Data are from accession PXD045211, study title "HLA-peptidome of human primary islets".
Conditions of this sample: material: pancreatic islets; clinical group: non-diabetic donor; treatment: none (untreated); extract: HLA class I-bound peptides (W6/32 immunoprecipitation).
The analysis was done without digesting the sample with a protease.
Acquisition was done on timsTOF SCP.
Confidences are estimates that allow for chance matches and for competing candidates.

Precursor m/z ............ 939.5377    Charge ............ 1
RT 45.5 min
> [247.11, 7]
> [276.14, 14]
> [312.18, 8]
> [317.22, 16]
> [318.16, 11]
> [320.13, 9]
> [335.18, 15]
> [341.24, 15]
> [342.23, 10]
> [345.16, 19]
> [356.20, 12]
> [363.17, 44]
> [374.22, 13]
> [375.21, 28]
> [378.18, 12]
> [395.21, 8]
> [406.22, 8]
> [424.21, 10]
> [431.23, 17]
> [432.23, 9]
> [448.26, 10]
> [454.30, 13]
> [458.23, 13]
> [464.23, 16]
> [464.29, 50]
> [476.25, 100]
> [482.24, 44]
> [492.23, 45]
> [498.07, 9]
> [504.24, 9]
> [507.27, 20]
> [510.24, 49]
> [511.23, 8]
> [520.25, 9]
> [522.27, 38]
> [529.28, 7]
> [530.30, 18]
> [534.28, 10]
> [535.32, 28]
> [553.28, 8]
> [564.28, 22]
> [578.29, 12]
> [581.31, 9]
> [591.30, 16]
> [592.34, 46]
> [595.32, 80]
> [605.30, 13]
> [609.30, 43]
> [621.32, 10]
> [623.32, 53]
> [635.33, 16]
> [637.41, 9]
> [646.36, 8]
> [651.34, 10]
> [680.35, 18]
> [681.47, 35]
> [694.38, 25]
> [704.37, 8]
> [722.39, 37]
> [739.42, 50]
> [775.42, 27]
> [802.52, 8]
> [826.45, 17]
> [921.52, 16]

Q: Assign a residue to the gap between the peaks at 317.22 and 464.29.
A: Between the peaks lies a gap of 147.07, matching phenylalanine (F), for which the residue mass is 147.07.

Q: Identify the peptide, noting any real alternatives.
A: {"ISFGAFVAK": "firm, 99%"}

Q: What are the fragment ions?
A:
| m/z | ion |
|---|---|
| 317.22 | y3 |
| 464.29 | y4 |
| 535.32 | y5 |
| 592.34 | y6 |
| 739.42 | y7 |
| 826.45 | y8 |
| 476.25 | b5 |
| 623.32 | b6 |
| 722.39 | b7 |
| 605.30 | b6-H2O |
| 704.37 | b7-H2O |
| 775.42 | b8-H2O |
| 595.32 | a6 |
| 921.52 | precursor-H2O |
| 276.14 | int. FGA |
| 363.17 | int. SFGA |
| 375.21 | int. GAFV |